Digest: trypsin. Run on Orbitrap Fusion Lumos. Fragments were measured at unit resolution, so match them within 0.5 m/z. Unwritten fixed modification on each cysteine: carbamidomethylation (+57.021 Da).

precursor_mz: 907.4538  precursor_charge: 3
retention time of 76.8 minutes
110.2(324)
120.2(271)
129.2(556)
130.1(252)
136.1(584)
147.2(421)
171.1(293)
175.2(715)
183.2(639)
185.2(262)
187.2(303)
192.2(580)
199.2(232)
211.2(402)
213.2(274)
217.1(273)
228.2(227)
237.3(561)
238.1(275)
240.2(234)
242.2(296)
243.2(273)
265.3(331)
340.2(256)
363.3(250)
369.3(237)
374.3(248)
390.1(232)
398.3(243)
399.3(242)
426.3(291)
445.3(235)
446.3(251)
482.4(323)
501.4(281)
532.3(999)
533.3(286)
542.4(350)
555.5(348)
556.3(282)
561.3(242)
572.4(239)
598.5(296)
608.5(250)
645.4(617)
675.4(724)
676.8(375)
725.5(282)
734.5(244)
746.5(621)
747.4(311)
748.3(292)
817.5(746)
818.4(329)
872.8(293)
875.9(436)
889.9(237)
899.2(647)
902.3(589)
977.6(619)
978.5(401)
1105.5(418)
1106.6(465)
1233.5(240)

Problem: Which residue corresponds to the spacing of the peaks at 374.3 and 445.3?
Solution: Difference 71.0, in line with alanine (A) (residue mass 71.0).

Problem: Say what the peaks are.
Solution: 175.2: y1; 374.3: y3; 445.3: y4; 532.3: y5; 645.4: y6; 746.5: y7; 817.5: y8; 977.6: y9; 1105.5: y10; 1233.5: y11; 265.3: b2; 872.8: b15^2+; 237.3: a2; 110.2: Imm-H; 120.2: Imm-F; 136.1: Imm-Y; 533.3: y5 13C; 747.4: y7 13C; 818.4: y8 13C; 978.5: y9 13C

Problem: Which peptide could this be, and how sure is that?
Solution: YTPLEGLTHSQFIQQCATISAAQR
Estimated confidence: 0.99
Other contenders: none

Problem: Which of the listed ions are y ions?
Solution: y1, y3, y4, y5, y6, y7, y8, y9, y10 and y11.

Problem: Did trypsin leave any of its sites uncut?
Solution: Zero.